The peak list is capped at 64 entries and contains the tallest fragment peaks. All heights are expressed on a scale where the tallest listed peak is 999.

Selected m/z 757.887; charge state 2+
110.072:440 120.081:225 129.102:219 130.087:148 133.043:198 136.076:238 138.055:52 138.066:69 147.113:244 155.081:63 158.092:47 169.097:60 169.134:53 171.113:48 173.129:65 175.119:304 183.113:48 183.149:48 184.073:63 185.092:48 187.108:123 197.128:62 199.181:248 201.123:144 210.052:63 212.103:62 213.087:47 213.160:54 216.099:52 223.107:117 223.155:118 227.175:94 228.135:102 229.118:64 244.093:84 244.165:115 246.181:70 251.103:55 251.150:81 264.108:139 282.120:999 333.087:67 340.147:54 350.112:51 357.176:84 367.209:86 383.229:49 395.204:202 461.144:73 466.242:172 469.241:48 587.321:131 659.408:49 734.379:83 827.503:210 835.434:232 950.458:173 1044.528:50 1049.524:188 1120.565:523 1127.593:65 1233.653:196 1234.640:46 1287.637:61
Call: SGHIAVDTPFSVER - 99%
Modified residues: none
Molecular formula: C66H103N19O22
Matched intensity: 55%
From protein: Peptidyl-prolyl cis-trans isomerase 5 (cyn-5, P52013)
Species: Caenorhabditis elegans
Observed mass: 1513.759 Da
Residues the ladder does not order: S1-H3, P9-E13
Interpreted peaks:
y1: 175.119
y6: 734.379
y7: 835.434
y8: 950.458
y9: 1049.524
y10: 1120.565
y11: 1233.653
b3: 282.120
b4: 395.204
b5: 466.242
y1-NH3: 158.092
b3-H2O: 264.108
a4: 367.209
internal-SV-H2O: 169.097
internal-AV: 171.113
internal-SV: 187.108
internal-VE-CO: 201.123
internal-HI-CO: 223.155
internal-VE: 229.118
internal-HI: 251.150
immonium H: 110.072
immonium F: 120.081

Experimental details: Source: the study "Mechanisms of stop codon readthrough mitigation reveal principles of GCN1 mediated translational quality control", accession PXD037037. The study covers Caenorhabditis elegans and Homo sapiens. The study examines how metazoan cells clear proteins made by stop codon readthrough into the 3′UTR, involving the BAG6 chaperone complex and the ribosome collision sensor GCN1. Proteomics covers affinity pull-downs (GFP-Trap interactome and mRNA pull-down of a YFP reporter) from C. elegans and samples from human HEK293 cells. Proteolytic enzyme: trypsin. The mass spectrometer used was Q Exactive HF, with HCD as the fragmentation method.